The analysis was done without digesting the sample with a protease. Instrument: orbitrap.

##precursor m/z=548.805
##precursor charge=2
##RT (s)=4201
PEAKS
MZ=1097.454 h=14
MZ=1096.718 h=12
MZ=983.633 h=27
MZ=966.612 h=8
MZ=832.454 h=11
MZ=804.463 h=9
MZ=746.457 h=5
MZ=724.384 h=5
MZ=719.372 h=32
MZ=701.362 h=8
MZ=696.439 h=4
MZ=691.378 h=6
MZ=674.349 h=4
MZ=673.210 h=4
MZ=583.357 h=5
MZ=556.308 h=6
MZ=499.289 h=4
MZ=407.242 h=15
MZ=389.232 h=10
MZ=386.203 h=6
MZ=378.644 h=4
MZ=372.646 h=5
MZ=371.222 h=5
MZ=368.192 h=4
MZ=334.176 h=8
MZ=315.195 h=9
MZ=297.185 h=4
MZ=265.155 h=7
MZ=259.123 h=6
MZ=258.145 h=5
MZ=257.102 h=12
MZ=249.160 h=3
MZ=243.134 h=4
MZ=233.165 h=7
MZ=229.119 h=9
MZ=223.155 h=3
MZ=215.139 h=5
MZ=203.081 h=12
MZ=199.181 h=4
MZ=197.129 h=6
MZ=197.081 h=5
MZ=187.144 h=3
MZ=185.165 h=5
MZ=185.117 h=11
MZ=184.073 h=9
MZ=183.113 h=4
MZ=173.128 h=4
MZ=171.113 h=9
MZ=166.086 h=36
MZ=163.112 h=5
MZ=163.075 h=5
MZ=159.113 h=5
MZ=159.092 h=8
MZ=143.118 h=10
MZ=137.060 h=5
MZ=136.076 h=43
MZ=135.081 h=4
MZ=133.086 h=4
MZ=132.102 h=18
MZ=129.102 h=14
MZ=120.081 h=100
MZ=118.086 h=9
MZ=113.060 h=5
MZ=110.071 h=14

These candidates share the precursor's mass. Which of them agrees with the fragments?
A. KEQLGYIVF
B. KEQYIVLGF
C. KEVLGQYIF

A; KEQLGYIVF. How many b and y ions match? 8 for A, 3 for B and 2 for C.

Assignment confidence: near certain
What each peak is: {"y1": 166.086, "y2": 265.155, "b2": 258.145, "b3": 386.203, "b4": 499.289, "b5": 556.308, "b6": 719.372, "b7": 832.454, "b3-H2O": 368.192, "b6-H2O": 701.362, "a6": 691.378, "a7": 804.463, "LGY internal": 334.176, "F immonium": 120.081, "Y immonium": 136.076}